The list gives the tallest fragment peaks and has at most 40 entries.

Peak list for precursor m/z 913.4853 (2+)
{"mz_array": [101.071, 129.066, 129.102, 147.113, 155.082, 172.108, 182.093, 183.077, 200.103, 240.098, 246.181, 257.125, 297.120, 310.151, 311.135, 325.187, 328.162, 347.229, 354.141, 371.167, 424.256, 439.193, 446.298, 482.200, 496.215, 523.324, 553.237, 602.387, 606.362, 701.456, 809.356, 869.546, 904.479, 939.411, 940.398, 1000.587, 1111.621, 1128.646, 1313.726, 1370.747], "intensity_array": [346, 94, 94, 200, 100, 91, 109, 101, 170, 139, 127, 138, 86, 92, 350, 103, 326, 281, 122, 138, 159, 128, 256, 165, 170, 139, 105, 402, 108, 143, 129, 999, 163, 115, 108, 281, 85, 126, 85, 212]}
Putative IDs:
1) QAQQGGQQMPAVGVVTVK: 99%
Modified residues: none
Formula: C77H132N24O25S
Error: +2.4 ppm
Bonds covered: 13 of 17
Neutral mass: 1824.956 Da
Order not fixed by the main ion series: Q1-A2, G6-Q7, P10-A11, G13-V14
Annotated peaks: y1 147.113; y2 246.181; y3 347.229; y4 446.298; y6 602.387; y7 701.456; y9 869.546; y10 1000.587; y11 1128.646; y13 1313.726; y14 1370.747; b2 200.103; b3 328.162; y1-H2O 129.102; y11-NH3 1111.621; b2-H2O 182.093; b2-NH3 183.077; b3-H2O 310.151; b3-NH3 311.135; b4-NH3 439.193; b5-NH3 496.215; b6-NH3 553.237; b8-NH3 809.356; b9-H2O 939.411; b9-NH3 940.398; a1 101.071; a2 172.108; parent-H2O^2 904.479; int(QQ) 257.125; int(PAVG) 325.187; int(QQGG) 371.167; int(PAVGV) 424.256; int(PAVGVV) 523.324

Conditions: The digesting enzyme was trypsin. Acquired with HCD fragmentation.